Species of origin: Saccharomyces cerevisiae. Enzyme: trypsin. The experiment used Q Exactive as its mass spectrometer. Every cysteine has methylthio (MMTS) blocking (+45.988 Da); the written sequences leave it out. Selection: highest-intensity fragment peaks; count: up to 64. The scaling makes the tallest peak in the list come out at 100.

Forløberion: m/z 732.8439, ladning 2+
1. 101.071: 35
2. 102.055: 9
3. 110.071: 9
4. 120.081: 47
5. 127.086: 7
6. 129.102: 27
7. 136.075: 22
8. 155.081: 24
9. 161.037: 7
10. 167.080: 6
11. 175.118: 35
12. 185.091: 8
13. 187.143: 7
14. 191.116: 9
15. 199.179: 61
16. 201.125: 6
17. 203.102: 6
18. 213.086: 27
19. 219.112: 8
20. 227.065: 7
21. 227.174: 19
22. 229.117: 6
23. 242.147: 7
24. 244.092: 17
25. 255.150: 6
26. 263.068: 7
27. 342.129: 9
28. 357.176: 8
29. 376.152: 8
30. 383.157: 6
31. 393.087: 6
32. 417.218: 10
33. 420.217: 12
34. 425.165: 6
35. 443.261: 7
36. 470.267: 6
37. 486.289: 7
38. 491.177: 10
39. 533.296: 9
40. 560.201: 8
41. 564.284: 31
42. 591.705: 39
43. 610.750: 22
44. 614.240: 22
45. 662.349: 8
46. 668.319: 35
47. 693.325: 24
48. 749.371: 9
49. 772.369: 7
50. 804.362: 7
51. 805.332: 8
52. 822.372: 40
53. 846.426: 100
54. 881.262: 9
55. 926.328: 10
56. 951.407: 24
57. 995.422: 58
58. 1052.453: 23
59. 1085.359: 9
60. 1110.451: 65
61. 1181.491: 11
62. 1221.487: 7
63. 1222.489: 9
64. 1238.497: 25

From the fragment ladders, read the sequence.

Precursor (2+) at m/z 732.8439: neutral mass 1463.673 Da.

y ions in order from the C-terminus, measured from water plus a proton (19.018):
y1 175.118: +156.100 = R
y? 420.217: +245.099 = perhaps M + N (order unknown)
y? 533.296: +113.079 = L/I
y? 662.349: +129.053 = E
y? 749.371: +87.022 = S
y? 846.426: +97.055 = P
y? 995.422: +148.996 = C(+45.99)
y? 1110.451: +115.029 = D
y? 1238.497: +128.046 = Q
From the last y ion to the intact peptide (MH+): 226.18 = maybe L/I + L/I

That gives {226.18}QDCPSEL{245.099}R; these steps do not settle the rest. L stands for leucine or isoleucine, which have the same mass.

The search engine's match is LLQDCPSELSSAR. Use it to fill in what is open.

- LL: calculated 226.168, observed 226.18
- SSA: calculated 245.101, observed 245.099
Calculated mass 1463.675 Da; observed 1463.673 Da.

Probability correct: 0.99
Fragment annotation:
175.12,y1
420.22,y4
533.30,y5
662.35,y6
749.37,y7
846.43,y8
995.42,y9
1110.45,y10
1238.50,y11
227.17,b2
1221.49,y11-NH3
610.75,y11-H2O(2+)
199.18,a2
357.18,internal-LQD
393.09,internal-QDC
101.07,imm. Q
102.06,imm. E
1222.49,y11-NH3 iso1
Likely co-fragmented peptide: M[Oxidation]DLDSINPDETEEEFQNR (3+, m/z 733.31): b2 263.07, b3 376.15, y3 417.22, b4 491.18, y4 564.28, y5 693.33, b7 805.33, y6 822.37, y7 951.41, y8 1052.45, y9 1181.49